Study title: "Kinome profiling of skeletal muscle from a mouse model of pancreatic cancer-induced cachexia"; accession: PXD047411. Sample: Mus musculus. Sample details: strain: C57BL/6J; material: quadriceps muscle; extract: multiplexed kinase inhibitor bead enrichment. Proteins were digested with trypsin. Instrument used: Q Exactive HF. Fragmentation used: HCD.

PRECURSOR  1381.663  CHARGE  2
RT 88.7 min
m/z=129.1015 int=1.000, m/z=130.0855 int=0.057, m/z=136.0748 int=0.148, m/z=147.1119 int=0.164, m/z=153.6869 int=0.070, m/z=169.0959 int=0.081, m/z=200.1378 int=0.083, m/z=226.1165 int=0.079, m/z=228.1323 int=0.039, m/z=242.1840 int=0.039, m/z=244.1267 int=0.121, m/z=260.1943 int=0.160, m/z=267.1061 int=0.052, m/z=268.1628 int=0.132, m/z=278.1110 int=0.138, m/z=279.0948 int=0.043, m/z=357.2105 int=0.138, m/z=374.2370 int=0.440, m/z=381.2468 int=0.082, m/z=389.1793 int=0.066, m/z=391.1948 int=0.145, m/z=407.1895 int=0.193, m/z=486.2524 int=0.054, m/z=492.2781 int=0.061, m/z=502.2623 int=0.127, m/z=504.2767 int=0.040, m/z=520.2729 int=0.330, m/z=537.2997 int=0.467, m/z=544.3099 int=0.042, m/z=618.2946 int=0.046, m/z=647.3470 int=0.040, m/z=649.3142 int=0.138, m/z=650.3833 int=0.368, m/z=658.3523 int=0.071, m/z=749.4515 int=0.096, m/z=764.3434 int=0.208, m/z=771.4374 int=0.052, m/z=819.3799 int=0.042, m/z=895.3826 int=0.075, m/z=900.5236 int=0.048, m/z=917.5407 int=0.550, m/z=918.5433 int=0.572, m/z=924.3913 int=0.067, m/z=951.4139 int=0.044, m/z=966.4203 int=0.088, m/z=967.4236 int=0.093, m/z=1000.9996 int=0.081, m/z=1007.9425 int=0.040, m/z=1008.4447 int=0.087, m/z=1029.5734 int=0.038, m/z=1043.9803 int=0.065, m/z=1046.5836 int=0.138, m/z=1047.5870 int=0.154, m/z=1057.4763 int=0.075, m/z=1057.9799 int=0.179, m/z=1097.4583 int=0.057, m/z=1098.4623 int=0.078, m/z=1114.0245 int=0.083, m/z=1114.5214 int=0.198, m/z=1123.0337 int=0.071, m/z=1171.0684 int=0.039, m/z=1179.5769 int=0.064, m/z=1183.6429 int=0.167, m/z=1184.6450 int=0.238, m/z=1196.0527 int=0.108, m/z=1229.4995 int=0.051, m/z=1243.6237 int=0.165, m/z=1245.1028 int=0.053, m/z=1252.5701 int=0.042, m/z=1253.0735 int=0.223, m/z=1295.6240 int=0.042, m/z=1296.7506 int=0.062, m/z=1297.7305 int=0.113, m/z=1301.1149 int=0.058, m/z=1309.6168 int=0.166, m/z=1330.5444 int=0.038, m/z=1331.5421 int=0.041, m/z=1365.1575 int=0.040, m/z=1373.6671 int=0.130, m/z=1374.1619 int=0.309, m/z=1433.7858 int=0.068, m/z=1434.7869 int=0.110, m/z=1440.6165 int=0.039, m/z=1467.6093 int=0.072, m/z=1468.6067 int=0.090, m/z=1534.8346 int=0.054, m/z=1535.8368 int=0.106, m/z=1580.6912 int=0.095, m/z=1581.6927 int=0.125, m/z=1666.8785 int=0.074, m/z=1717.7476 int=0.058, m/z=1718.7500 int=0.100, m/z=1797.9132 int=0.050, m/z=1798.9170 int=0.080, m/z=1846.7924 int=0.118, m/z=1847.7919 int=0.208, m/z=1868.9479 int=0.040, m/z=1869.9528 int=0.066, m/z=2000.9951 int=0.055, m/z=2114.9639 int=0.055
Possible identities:
1) YDKIEDMAMMTHLHEPAVLYNLK [99%]
Theoretical neutral mass: 2761.3278 Da
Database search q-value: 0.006
Marked peaks: 129.1015 (y1-H2O), 130.0855 (y1-NH3), 136.0748 (imm Y), 147.1119 (y1), 242.1840 (y2-H2O), 260.1943 (y2), 268.1628 (int. PAV), 279.0948 (b2), 357.2105 (y3-NH3), 374.2370 (y3), 381.2468 (int. PAVL), 389.1793 (b3-H2O), 391.1948 (int. LYN), 407.1895 (b3), 486.2524 (int. DKIE), 492.2781 (a4), 502.2623 (b4-H2O), 504.2767 (int. LYNL), 520.2729 (b4), 537.2997 (y4), 544.3099 (int. PAVLY), 649.3142 (b5), 650.3833 (y5), 658.3523 (int. PAVLYN), 749.4515 (y6), 764.3434 (b6), 895.3826 (b7), 900.5236 (y8-NH3), 917.5407 (y8), 918.5433 (y8 isotope), 966.4203 (b8), 967.4236 (b8 isotope), 1046.5836 (y9), 1047.5870 (y9 isotope), 1097.4583 (b9), 1183.6429 (y10), 1184.6450 (y10 isotope), 1433.7858 (y12), 1434.7869 (y12 isotope), 1534.8346 (y13)